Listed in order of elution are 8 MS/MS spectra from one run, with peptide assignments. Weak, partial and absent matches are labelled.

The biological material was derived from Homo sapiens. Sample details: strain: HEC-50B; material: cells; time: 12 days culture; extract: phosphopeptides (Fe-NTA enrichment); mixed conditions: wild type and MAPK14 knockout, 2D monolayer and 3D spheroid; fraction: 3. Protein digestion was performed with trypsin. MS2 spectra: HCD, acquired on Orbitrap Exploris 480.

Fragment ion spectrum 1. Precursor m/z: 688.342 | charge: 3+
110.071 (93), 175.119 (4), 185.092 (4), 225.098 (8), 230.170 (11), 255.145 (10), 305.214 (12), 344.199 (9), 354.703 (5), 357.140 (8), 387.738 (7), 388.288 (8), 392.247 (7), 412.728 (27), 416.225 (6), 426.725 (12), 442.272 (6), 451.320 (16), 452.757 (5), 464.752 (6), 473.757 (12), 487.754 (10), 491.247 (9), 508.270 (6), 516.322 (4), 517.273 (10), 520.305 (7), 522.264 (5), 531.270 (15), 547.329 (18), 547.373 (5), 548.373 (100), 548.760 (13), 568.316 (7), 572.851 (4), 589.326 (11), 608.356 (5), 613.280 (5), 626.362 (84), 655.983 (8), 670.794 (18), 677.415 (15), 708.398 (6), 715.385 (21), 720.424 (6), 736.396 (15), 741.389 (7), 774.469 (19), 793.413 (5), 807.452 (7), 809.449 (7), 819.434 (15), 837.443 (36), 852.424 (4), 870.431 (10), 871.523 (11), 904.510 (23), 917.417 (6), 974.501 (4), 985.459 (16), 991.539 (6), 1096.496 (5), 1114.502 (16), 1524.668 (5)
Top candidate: (tmtpro)-SQS(ph)FTHSPSGDPK(tmtpro) - good
Peak identities: 110.071 imm(H), 185.092 internal SP, 225.098 internal HS, 305.214 tag ion, 357.140 internal PSGD, 392.247 b1, 451.320 y1, 452.757 y6++, 487.754 b6-H3PO4++, 520.305 b2, 531.270 b7-H3PO4++, 548.373 y2, 589.326 b3-H3PO4, 720.424 y4, 736.396 b4-H3PO4, 807.452 y5, 837.443 b5-H3PO4, 904.510 y6, 917.417 b5-H2O, 974.501 b6-H3PO4, 991.539 y7

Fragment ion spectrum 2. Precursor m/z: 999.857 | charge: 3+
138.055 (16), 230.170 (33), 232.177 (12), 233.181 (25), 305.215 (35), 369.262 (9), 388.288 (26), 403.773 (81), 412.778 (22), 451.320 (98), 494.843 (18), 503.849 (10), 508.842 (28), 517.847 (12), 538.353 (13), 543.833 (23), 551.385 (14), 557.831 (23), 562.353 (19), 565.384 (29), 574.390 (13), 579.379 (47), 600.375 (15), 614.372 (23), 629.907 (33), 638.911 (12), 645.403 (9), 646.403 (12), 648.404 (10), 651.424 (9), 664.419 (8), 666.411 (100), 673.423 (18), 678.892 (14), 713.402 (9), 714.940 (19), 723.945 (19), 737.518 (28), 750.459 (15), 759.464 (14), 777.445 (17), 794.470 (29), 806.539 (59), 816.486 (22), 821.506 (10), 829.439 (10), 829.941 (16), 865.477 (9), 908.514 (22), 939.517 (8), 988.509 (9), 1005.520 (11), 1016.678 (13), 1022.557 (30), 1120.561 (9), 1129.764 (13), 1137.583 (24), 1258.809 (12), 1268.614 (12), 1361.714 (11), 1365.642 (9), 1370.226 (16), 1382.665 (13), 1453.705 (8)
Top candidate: (tmtpro)-K(tmtpro)S(ph)PLIESTANMDNNQSQK(tmtpro) - firm
Peak identities: 305.215 tag ion, 369.262 b1++, 403.773 b2-H3PO4++, 451.320 y1, 508.842 b4-H3PO4++, 557.831 b4++, 562.353 y2-NH3, 565.384 b5-H3PO4++, 579.379 y2, 614.372 b5++, 629.907 b6-H3PO4++, 648.404 y3-H2O, 666.411 y3, 673.423 b7-H3PO4++, 678.892 b6++, 713.402 b7-H2O++, 723.945 b8-H3PO4++, 737.518 b1, 759.464 b9-H3PO4++, 777.445 y4-NH3, 794.470 y4, 806.539 b2-H3PO4, 816.486 b10-H3PO4++, 865.477 b10++, 908.514 y5, 939.517 b12-H3PO4++, 988.509 b12++, 1005.520 y6-NH3, 1016.678 b4-H3PO4, 1022.557 y6, 1120.561 y7-NH3, 1129.764 b5-H3PO4, 1137.583 y7, 1258.809 b6-H3PO4, 1268.614 y8, 1365.642 y9-NH3, 1382.665 y9, 1453.705 y10

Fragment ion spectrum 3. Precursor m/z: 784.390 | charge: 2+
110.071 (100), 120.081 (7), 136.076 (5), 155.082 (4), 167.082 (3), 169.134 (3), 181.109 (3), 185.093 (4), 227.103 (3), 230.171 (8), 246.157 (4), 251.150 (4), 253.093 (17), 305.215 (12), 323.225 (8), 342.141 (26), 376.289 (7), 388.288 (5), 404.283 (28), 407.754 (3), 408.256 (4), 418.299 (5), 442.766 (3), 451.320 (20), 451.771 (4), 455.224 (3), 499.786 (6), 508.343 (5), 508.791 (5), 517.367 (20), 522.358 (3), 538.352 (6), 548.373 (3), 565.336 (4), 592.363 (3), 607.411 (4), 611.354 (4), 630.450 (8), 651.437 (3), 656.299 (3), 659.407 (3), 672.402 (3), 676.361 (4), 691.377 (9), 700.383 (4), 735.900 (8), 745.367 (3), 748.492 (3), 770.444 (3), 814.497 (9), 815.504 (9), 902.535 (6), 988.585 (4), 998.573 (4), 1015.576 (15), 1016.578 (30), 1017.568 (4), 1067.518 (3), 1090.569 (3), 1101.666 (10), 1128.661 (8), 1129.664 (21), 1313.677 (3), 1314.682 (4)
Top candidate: (tmtpro)-VLLS(ph)DSNLHDA - firm
Peak identities: 110.071 imm(H), 251.150 internal LH, 253.093 internal HD, 305.215 tag ion, 342.141 y3, 376.289 a1, 404.283 b1, 455.224 y4, 517.367 b2, 630.450 b3, 656.299 y6, 814.497 b5-H3PO4, 815.504 b5-H3PO4 isotope, 1015.576 b7-H3PO4, 1128.661 b8-H3PO4

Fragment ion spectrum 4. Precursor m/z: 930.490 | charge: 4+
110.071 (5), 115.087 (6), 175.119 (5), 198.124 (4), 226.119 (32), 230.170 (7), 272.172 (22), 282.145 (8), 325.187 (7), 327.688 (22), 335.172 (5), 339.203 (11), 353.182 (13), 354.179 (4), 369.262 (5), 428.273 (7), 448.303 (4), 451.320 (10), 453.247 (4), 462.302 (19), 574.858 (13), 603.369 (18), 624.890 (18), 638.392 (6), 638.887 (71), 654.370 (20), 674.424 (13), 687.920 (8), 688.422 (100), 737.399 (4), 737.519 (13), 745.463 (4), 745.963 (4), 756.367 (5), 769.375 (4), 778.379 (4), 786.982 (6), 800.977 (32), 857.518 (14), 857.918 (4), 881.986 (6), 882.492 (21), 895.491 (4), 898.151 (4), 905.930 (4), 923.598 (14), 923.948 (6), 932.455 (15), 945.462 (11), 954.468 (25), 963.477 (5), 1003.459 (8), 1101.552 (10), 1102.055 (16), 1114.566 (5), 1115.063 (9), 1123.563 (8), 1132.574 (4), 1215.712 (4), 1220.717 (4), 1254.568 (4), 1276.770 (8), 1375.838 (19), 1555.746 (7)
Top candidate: (tmtpro)-K(tmtpro)WPQGAVPQLPPSAPATSEMTTT(ph)PERPR - good
Peak identities: 175.119 y1, 198.124 internal PQ-CO, 226.119 internal PQ, 272.172 y2, 282.145 internal PPS, 325.187 internal VPQ, 327.688 y5++, 339.203 internal PQL, 353.182 internal PPSA, 354.179 internal PQGA, 369.262 b1++, 428.273 y3, 453.247 internal PQGAV, 462.302 b2++, 574.858 b4++, 603.369 b5++, 638.887 b6++, 654.370 y5, 688.422 b7++, 737.399 y6-H3PO4, 737.519 b1, 778.379 y14-H3PO4++, 800.977 b9++, 857.518 b10++, 923.598 b2, 954.468 y18-H3PO4++, 1003.459 y18++, 1123.563 y21-H3PO4++, 1276.770 b6, 1375.838 b7, 1555.746 y14-H3PO4

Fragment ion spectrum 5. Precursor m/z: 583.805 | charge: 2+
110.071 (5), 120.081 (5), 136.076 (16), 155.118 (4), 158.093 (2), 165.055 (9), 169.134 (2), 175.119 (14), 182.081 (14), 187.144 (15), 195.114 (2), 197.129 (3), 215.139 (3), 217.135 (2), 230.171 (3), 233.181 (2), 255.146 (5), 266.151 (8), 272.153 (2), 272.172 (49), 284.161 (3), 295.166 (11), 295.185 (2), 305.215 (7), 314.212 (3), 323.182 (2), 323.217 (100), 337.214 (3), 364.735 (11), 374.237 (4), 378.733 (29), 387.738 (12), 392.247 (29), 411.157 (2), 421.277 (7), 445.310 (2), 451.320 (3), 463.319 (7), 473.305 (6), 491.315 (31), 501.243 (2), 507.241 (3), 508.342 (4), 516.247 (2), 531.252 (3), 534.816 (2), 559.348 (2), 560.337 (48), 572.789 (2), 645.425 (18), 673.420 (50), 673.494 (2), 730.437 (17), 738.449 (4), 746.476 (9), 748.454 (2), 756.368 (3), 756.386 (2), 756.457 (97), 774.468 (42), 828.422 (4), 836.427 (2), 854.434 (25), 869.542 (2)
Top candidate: (tmtpro)-SVS(ph)LTIY - good
Peak identities: 136.076 imm(Y), 182.081 y1, 295.166 y2, 305.215 tag ion, 392.247 b1, 463.319 a2, 473.305 b2-H2O, 491.315 b2, 534.816 p-H3PO4++, 560.337 b3-H3PO4, 673.420 b4-H3PO4, 774.468 b5-H3PO4, 854.434 b5-H2O

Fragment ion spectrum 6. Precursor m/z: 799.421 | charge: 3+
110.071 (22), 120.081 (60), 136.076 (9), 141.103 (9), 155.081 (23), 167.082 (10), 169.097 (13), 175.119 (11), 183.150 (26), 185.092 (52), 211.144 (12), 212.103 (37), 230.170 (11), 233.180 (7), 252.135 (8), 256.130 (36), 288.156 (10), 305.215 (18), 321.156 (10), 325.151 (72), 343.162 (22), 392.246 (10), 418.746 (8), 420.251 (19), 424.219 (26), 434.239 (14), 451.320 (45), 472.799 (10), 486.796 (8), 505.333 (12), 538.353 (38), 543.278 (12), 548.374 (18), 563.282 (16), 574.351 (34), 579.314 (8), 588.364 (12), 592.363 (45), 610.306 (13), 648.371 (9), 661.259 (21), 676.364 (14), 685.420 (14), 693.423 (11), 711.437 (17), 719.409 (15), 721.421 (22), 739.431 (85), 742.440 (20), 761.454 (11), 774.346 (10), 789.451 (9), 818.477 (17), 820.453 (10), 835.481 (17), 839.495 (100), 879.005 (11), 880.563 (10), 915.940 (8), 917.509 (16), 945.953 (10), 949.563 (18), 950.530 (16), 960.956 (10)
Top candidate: (ac)-AAASVTPPGS(ph)LELLQPGFSK(tmtpro) - fair; alternatively (ac)-AAASVT(ph)PPGSLELLQPGFSK(tmtpro) - speculative
The doubt is over which residue is modified.
Peak identities (first sequence): 120.081 imm(F), 155.081 internal PG, 167.082 b2-H2O, 185.092 b2, 252.135 internal PPG, 256.130 b3, 288.156 internal SVT, 305.215 tag ion, 325.151 b4-H2O, 343.162 b4, 420.251 y5++, 424.219 b5-H2O, 451.320 y1, 538.353 y2, 543.278 b6, 588.364 y8-H2O++, 661.259 internal PPGS(ph)LE, 685.420 y3, 742.440 y4, 839.495 y5, 950.530 y6-NH3

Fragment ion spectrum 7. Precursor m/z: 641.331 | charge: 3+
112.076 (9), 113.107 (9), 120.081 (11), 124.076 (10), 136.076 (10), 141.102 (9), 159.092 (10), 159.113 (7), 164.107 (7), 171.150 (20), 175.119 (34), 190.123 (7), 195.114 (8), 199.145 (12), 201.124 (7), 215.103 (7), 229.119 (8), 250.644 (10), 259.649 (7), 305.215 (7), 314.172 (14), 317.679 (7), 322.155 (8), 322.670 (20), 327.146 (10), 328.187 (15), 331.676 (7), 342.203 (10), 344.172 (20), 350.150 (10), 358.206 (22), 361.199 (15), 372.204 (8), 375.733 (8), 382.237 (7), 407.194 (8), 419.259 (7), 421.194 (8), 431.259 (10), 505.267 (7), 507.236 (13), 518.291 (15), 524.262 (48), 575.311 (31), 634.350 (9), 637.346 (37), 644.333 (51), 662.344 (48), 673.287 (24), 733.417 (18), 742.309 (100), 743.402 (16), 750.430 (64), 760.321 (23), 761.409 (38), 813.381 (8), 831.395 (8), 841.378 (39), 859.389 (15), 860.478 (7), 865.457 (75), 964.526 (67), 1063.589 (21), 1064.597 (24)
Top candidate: (tmtpro)-GS(ph)SGSVVVDLLYWR - good; alternatively (tmtpro)-GSS(ph)GSVVVDLLYWR - speculative
The doubt is over which residue is modified.
Peak identities (first sequence): 136.076 imm(Y), 159.092 imm(W), 171.150 internal VV-CO, 175.119 y1, 199.145 internal VV, 201.124 internal DL-CO, 215.103 internal VD, 229.119 internal DL, 305.215 tag ion, 314.172 internal VVD, 322.155 internal YW-CO, 328.187 internal VDL, 342.203 internal DLL, 344.172 y2-NH3, 350.150 internal YW, 361.199 y2, 431.259 b2-H3PO4, 505.267 internal DLLY, 507.236 y3-NH3, 518.291 b3-H3PO4, 524.262 y3, 575.311 b4-H3PO4, 637.346 y4, 662.344 b5-H3PO4, 673.287 b4, 742.309 b5-H2O, 750.430 y5, 760.321 b5, 761.409 b6-H3PO4, 831.395 a6, 841.378 b6-H2O, 859.389 b6, 860.478 b7-H3PO4, 865.457 y6, 964.526 y7, 1063.589 y8, 1064.597 y8 isotope

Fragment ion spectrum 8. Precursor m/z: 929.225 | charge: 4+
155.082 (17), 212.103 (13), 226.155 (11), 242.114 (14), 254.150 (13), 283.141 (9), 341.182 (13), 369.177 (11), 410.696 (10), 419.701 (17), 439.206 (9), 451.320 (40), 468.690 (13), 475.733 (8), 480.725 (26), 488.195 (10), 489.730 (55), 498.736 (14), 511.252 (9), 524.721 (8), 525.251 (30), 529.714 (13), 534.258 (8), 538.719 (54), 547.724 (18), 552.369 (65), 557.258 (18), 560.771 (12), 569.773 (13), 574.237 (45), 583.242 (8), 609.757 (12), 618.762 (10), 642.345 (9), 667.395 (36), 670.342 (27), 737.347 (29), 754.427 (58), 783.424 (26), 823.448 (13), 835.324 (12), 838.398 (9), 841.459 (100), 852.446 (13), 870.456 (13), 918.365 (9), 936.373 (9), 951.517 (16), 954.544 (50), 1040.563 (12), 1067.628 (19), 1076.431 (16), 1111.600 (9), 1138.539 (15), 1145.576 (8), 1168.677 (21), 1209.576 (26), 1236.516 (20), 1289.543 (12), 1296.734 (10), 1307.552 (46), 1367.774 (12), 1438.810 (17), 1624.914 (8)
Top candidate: (tmtpro)-S(ph)M(ox)SETGTAAAPGVSSELLSVAAQTLLSSDTK(tmtpro) - fair; alternatively (tmtpro)-SM(ox)S(ph)ETGTAAAPGVSSELLSVAAQTLLSSDTK(tmtpro) - speculative
The doubt is over which residue is modified.
Peak identities (first sequence): 155.082 internal PG, 254.150 internal PGV, 341.182 internal PGVS, 451.320 y1, 552.369 y2, 557.258 internal PGVSSE, 667.395 y3, 737.347 b4-H3PO4, 754.427 y4, 823.448 y5-H2O, 835.324 b4, 838.398 b5-H3PO4, 841.459 y5, 918.365 b5-H2O, 936.373 b5, 954.544 y6, 1067.628 y7, 1076.431 b7-H2O, 1138.539 b9-H3PO4, 1168.677 y8, 1209.576 b10-H3PO4, 1236.516 b9, 1289.543 b10-H2O, 1296.734 y9, 1307.552 b10, 1367.774 y10, 1438.810 y11, 1624.914 y13